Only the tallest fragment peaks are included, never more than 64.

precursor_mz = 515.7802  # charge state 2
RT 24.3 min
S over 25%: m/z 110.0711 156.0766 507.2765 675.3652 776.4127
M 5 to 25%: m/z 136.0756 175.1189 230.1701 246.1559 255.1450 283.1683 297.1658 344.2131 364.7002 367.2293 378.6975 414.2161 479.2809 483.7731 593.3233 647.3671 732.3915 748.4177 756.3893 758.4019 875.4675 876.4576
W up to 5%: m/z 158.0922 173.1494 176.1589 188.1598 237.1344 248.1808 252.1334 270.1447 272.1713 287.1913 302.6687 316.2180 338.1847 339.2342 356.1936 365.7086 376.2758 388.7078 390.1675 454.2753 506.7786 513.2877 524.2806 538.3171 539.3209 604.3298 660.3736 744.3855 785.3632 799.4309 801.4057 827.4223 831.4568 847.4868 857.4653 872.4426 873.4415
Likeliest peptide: [TMT6plex]-NYPATVH
Confidence in the match: very strong
PTMs: a TMT 6/10/11-plex tag on the N-terminus
Monoisotopic mass: 1029.5446 Da
Intensity explained: 65%
Cleavages seen: 6 of 6
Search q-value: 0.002
Precursor neutral mass: 1029.546 Da
Specificity: one end was not made by the enzyme
Residues whose order the peaks leave open: none
Peak annotations: 110.07 is immonium H | 136.08 is immonium Y | 156.08 is y1 | 230.17 is whole tag | 237.13 is y2-18 | 252.13 is int(PAT-18) | 255.15 is y2 | 270.14 is int(PAT) | 316.22 is a1 | 338.18 is y3-18 | 344.21 is b1 | 356.19 is y3 | 479.28 is a2 | 506.78 is parent-18^2+ | 507.28 is b2 | 524.28 is y5 | 604.33 is b3 | 647.37 is a4 | 675.37 is b4 | 748.42 is a5 | 758.40 is b5-18 | 776.41 is b5 | 857.47 is b6-18

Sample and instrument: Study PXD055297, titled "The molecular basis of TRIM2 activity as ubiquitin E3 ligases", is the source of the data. The study covers Homo sapiens and Mus musculus. Protease for the digest: trypsin. Precursors were fragmented using HCD.